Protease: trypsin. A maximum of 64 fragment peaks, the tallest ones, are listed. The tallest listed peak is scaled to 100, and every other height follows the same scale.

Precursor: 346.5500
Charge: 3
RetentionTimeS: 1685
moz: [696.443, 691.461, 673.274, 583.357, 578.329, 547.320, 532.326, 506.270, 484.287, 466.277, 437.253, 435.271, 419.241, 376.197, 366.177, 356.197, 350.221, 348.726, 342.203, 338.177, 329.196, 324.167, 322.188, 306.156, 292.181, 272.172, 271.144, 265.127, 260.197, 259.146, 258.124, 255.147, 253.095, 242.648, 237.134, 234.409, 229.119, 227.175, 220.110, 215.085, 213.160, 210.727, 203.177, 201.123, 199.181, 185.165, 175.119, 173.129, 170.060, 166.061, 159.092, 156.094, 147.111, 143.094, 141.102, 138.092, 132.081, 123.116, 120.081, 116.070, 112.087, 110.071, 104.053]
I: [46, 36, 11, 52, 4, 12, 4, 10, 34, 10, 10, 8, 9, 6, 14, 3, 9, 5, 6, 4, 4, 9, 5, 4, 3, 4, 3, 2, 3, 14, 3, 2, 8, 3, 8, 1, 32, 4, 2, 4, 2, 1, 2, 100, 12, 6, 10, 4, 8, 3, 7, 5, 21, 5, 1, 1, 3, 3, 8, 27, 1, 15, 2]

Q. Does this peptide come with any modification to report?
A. No.

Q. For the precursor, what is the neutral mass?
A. 1036.628 Da, i.e. (m/z − 1.00728) × 3.

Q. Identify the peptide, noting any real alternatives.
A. IDLIVHSLK - 99%

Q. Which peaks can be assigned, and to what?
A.
a2: 201.123
y5: 583.357
y6: 696.443
y4: 484.287
b2: 229.119
y1: 147.111
immonium H: 110.071
int(LI-CO): 199.181
y4-H2O: 466.277
int(IVHS): 437.253
int(IVH): 350.221
int(VHS): 324.167
int(VH): 237.134
b3: 342.203
int(IV-CO): 185.165
y6²⁺: 348.726
int(LI): 227.175
int(VHS-H2O): 306.156
y4²⁺: 242.648
y5²⁺: 292.181
y2: 260.197
int(IV): 213.160

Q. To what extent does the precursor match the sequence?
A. Error in ppm: +0.1 (calculated m/z 346.5500).